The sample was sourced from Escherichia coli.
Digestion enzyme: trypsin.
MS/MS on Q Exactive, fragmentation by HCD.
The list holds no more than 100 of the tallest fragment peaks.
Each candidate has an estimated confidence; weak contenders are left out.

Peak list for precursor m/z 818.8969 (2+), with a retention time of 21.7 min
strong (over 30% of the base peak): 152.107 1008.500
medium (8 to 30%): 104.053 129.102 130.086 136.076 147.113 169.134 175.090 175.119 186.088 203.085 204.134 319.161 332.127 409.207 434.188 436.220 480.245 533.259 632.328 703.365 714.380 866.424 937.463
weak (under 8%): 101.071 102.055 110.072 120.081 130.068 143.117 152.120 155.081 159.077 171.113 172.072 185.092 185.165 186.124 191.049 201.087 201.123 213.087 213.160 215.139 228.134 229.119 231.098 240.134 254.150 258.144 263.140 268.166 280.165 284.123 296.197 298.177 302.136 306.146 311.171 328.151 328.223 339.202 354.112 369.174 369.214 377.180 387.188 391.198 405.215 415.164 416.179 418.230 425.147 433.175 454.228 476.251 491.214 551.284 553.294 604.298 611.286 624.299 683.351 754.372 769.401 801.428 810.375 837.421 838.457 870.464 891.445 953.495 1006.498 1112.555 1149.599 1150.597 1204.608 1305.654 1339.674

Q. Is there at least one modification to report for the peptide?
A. Affirmative: crotonylation on K5.

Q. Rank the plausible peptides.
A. MAETK[+68.0262]AAYAVVDDGK
Conf.: 90%

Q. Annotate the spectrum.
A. y1 (147.113) | y2 (204.134) | y3 (319.161) | y4 (434.188) | y5 (533.259) | y6 (632.328) | y7 (703.365) | y8 (866.424) | y9 (937.463) | y10 (1008.500) | b2 (203.085) | b3 (332.127) | b4 (433.175) | y1-H2O (129.102) | y1-NH3 (130.086) | y2-H2O (186.124) | y3-NH3 (302.136) | y4-H2O (416.179) | b4-H2O (415.164) | b5-H2O (611.286) | b7-H2O(2+) (377.180) | a2 (175.090) | AV-CO internal (143.117) | AV internal (171.113) | AE internal (201.087) | ET-H2O internal (213.087) | ET internal (231.098) | K[+68.0262]A internal (268.166) | TK[+68.0262]-H2O internal (280.165) | TK[+68.0262] internal (298.177) | AAY internal (306.146) | K[+68.0262]AA internal (339.202) | TK[+68.0262]A internal (369.214) | AYAV internal (405.215) | imm. E (102.055) | imm. M (104.053) | imm. Y (136.076)

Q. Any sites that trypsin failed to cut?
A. None were missed.